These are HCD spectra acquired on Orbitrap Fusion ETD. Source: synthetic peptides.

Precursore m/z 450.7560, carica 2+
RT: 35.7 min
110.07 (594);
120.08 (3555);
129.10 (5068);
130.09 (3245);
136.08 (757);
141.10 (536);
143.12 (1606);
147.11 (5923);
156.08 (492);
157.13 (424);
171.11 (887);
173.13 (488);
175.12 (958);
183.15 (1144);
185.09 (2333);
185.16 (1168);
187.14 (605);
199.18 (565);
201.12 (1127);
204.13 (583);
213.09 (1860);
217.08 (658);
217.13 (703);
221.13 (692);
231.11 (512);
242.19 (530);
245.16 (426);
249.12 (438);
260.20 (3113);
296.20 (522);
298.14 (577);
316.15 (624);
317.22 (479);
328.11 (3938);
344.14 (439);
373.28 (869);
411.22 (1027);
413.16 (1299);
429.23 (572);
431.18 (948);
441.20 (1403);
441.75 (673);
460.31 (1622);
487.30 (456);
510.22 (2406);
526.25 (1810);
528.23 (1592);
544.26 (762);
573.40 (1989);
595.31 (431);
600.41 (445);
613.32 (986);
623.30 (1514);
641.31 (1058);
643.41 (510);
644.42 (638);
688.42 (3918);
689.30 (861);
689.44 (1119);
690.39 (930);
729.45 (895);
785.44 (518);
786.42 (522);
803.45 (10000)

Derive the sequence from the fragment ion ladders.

Precursor at m/z 450.7560 and 2+, hence neutral mass 899.497 Da.

The y series is read from the C-terminus and starts from water plus a proton (19.018):
y1 147.11: +128.09 = K
y2 260.20: +113.09 = L/I
y3 373.28: +113.08 = L/I
y4 460.31: +87.03 = S
y5 573.40: +113.09 = L/I
y6 688.42: +115.02 = D
y7 803.45: +115.03 = D
Remaining mass between the last y ion and MH+: 97.05 = P

b-ion ladder, read starting at the N-terminus, from a single proton (1.007):
b2 213.09: +212.08 = a gap consistent with D + P
b3 328.11: +115.02 = D
b4 441.20: +113.09 = L/I
b5 528.23: +87.03 = S
b6 641.31: +113.08 = L/I
From the end of the b ladder to the whole peptide (MH+, less water): 241.18 = a gap consistent with K + L/I

The matched peptide reads PDDLSLLK and has a calculated mass of 899.496 Da. The mass differences alone cannot distinguish L from I.

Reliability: very high
Peaks accounted for:
y1-H2O 129.10
y1-NH3 130.09
y1 147.11
LS-CO internal 173.13
a2 185.09
LS internal 201.12
b2 213.09
y2-H2O 242.19
y2 260.20
DLS-H2O internal 298.14
DLS internal 316.15
b3 328.11
DDL internal 344.14
y3 373.28
DLSL internal 429.23
DDLS internal 431.18
b4 441.20
precursor-H2O 2+ 441.75
y4 460.31
b5-H2O 510.22
b5 528.23
y5 573.40
a6 613.32
b6-H2O 623.30
b6 641.31
y6 688.42
y7-H2O 785.44
y7-NH3 786.42
y7 803.45